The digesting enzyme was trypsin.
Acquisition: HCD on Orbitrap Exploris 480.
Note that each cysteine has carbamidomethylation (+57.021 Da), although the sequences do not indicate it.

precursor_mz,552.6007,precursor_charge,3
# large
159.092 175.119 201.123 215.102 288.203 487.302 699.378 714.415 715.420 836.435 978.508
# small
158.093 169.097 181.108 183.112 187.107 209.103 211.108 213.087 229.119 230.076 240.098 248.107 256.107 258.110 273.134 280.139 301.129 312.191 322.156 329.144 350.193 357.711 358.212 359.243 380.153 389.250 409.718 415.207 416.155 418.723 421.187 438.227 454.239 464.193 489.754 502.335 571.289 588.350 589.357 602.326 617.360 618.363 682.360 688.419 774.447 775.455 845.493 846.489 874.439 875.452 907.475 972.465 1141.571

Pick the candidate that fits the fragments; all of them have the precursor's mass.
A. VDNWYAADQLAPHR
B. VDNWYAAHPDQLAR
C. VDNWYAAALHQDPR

Candidate B. The b and y ion matches total 11 for A, 16 for B and 11 for C.

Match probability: 0.99
Identified fragments:
  158.093 y1-NH3
  159.092 imm. W
  175.119 y1
  181.108 AH-CO internal
  187.107 a2
  209.103 AH internal
  213.087 PD internal
  215.102 b2
  230.076 DN internal
  273.134 NW-CO internal
  280.139 AAH internal
  301.129 NW internal
  329.144 b3
  350.193 y6²⁺
  359.243 y3
  409.718 y7-H2O²⁺
  416.155 DNW internal
  418.723 y7²⁺
  421.187 WYA internal
  454.239 y8²⁺
  464.193 NWY internal
  487.302 y4
  489.754 y9²⁺
  571.289 y10²⁺
  602.326 y5
  682.360 y6-NH3
  699.378 y6
  836.435 y7
  907.475 y8
  978.508 y9
  1141.571 y10